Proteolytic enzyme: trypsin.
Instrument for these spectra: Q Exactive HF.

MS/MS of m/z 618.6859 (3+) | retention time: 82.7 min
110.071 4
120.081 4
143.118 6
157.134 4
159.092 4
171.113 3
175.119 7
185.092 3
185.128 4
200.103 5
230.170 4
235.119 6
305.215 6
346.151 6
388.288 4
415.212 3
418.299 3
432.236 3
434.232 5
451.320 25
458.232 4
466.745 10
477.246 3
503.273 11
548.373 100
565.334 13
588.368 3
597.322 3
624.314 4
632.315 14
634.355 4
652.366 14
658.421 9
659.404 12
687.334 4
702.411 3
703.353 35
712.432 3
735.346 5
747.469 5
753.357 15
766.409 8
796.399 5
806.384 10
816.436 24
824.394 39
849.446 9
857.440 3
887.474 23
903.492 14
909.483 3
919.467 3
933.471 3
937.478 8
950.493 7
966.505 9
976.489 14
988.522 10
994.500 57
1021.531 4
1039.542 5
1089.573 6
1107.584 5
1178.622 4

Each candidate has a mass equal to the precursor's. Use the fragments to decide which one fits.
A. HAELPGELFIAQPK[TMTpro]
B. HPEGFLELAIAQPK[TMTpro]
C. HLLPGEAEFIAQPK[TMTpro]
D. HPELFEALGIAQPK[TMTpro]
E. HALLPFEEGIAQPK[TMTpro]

D, that is, HPELFEALGIAQPK[TMTpro]. Count the b and y ions that match: 7 for A, 7 for B, 6 for C, 12 for D and 7 for E.

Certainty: 99%
Peaks accounted for: [(110.071, "immonium H"), (120.081, "immonium F"), (143.118, "int. LG-CO"), (157.134, "int. AL-CO"), (171.113, "int. LG"), (185.128, "int. AL"), (200.103, "int. AQ"), (235.119, "b(2)+"), (305.215, "intact tag"), (346.151, "b(3)-H2O+"), (451.320, "y(1)+"), (477.246, "b(4)+"), (548.373, "y(2)+"), (624.314, "b(5)+"), (658.421, "y(3)-H2O+"), (659.404, "y(3)-NH3+"), (687.334, "int. PELFEA"), (735.346, "b(6)-H2O+"), (747.469, "y(4)+"), (753.357, "b(6)+"), (796.399, "a(7)+"), (806.384, "b(7)-H2O+"), (824.394, "b(7)+"), (909.483, "a(8)+"), (919.467, "b(8)-H2O+"), (937.478, "b(8)+"), (966.505, "a(9)+"), (976.489, "b(9)-H2O+"), (994.500, "b(9)+"), (1089.573, "b(10)-H2O+"), (1107.584, "b(10)+"), (1178.622, "b(11)+")]